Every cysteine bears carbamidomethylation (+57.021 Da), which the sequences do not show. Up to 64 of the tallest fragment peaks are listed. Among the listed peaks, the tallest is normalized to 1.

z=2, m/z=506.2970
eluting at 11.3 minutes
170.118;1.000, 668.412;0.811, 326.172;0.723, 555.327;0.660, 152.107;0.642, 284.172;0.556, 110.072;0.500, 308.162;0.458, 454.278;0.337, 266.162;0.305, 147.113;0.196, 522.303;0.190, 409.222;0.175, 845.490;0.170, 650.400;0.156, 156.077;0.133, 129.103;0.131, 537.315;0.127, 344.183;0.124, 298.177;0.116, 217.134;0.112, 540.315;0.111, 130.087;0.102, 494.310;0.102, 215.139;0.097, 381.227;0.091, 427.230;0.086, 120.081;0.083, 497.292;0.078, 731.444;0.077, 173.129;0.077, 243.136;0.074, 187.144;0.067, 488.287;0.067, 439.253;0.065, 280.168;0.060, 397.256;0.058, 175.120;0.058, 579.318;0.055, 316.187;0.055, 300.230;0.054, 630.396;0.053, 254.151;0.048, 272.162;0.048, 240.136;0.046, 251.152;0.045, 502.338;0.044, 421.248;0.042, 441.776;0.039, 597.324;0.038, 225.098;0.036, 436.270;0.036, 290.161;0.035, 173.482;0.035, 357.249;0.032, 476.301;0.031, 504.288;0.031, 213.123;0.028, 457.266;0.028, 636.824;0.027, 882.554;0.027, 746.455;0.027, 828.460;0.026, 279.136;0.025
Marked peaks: Imm-H (110.072); y1-H2O (129.103); y1-NH3 (130.087); y1 (147.113); internal LT-CO (187.144); internal LT (215.139); internal LH (251.152); internal LTG-H2O (254.151); y2-H2O (266.162); internal LTG (272.162); y2 (284.172); a2 (316.187); b2-H2O (326.172); b2 (344.183); y3 (397.256); internal TGLH (409.222); y4-H2O (436.270); b3-H2O (439.253); y7++ (441.776); y4 (454.278); b3 (457.266); precursor-H2O++ (497.292); y5-H2O (537.315); y5 (555.327); b5-H2O (597.324); y6-H2O (650.400); y6 (668.412)
Match: EK[hydroxyisobutyryl]LTGLHK
Posterior probability: 90%
Alternatives: none in contention
PTMs: hydroxyisobutyrylation on K2; Molecular formula: C45H78N12O14; Share of listed intensity explained: 56%; Cleavages seen: 7 of 7; Protein: Spectrin beta chain, non-erythrocytic 1 (Sptbn1, Q62261); Position in protein: 1353-1360; Organism: Mus musculus; Neutral mass: 1010.579 Da; Order taken from the database: none

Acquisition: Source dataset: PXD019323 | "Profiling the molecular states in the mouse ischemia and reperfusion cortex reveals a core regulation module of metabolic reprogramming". Organism: Mus musculus. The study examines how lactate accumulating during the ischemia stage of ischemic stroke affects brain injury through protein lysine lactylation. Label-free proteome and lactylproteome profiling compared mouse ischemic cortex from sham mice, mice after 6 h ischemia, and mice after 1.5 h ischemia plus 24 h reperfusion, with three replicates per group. Proteins were proteolysed with trypsin. Fragmentation by HCD; spectra measured on Q Exactive Plus.